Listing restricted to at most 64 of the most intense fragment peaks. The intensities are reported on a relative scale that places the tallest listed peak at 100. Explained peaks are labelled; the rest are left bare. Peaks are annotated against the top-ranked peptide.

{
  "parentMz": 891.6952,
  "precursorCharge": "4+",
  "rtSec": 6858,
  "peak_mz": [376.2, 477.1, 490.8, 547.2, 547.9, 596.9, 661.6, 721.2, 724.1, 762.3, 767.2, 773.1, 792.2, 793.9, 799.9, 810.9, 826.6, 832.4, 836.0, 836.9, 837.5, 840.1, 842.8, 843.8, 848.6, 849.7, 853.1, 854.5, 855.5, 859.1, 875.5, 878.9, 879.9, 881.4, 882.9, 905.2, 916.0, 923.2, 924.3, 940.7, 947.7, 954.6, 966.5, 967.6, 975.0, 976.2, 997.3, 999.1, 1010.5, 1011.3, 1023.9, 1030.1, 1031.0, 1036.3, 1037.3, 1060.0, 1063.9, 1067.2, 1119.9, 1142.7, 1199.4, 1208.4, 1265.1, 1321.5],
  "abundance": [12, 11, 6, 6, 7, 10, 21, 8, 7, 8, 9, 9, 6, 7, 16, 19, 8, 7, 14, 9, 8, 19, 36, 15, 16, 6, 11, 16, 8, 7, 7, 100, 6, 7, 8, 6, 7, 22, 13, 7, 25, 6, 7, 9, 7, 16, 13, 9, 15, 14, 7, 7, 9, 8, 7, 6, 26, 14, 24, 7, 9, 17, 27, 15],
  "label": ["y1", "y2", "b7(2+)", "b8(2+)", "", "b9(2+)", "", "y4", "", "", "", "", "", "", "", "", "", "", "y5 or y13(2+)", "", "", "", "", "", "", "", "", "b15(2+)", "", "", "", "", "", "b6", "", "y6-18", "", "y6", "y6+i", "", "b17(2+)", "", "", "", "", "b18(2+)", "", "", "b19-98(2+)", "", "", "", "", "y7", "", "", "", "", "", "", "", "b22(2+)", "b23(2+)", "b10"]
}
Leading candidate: (tmt)-ALQDSHVIVEGGSGEGQGS(ph)PSLLLSDDETK(tmt) [90%]; or (tmt)-ALQDSHVIVEGGSGEGQGSPS(ph)LLLSDDETK(tmt) [5%]
The peaks do not settle the modification site.
PTMs: a TMT 6/10/11-plex tag on the N-terminus, phosphorylation on S19 and a TMT 6/10/11-plex tag on K30; Mass error: +2.0 ppm; Cleavages seen: 14 of 29; Organism: Mus musculus

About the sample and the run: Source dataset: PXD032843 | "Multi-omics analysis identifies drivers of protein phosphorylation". The sample is from Mus musculus. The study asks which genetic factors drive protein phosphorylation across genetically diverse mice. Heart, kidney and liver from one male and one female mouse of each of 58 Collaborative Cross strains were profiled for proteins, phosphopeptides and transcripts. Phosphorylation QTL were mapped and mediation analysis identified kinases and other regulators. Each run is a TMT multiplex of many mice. Experimental condition: strain: Collaborative Cross strains (mixed in multiplex); material: liver; treatment: fasted 6 hours; extract: Fe-NTA phosphopeptide enrichment; multiplexed samples: male and female mice of 58 Collaborative Cross strains plus pooled reference. The proteins were cleaved with trypsin. Fragmentation was done with CID. The fragment scans are low resolution (about ±0.5 m/z).